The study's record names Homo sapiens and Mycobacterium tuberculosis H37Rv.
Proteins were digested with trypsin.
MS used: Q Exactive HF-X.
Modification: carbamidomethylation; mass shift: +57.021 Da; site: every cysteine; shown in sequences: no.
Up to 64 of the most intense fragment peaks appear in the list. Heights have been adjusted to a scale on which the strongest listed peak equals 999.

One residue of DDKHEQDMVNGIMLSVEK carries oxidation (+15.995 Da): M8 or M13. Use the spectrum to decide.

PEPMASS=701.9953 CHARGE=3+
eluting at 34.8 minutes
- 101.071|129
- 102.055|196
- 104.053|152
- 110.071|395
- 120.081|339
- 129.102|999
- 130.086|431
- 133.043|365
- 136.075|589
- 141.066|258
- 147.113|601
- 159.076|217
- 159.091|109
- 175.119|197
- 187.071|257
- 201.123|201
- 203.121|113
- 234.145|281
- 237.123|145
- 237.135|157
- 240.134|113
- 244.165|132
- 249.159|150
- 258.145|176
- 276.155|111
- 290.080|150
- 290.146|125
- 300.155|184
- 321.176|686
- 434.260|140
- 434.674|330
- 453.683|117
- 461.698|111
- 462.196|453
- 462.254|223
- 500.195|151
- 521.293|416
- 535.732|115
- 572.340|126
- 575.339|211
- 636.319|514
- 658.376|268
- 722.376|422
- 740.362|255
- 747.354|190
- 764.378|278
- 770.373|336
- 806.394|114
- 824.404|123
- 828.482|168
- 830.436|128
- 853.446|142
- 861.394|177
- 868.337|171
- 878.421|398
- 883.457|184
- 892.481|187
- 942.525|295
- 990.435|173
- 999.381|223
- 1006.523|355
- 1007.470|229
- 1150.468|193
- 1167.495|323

DDKHEQDMVNGIM[Oxidation]LSVEK, modified at M13. Looking at y6 at 722.376, b8 at 999.381 and y9 at 1006.523, the match is with M13, not with M8.

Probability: 0.99
Explained peaks: 129.102 y1-H2O, 147.113 y1, 130.086 y1-NH3, 722.376 y6, 110.071 imm H, 1006.523 y9, 434.674 b7++, 942.525 y9-CH4SO, 658.376 y6-CH4SO, 740.362 y13++, 462.254 y4, 999.381 b8, 575.339 y5, 102.055 imm E, 892.481 y8, 258.145 y2-H2O, 868.337 b7, 828.482 y8-CH4SO, 104.053 imm M, 500.195 b8++, 101.071 imm Q, 276.155 y2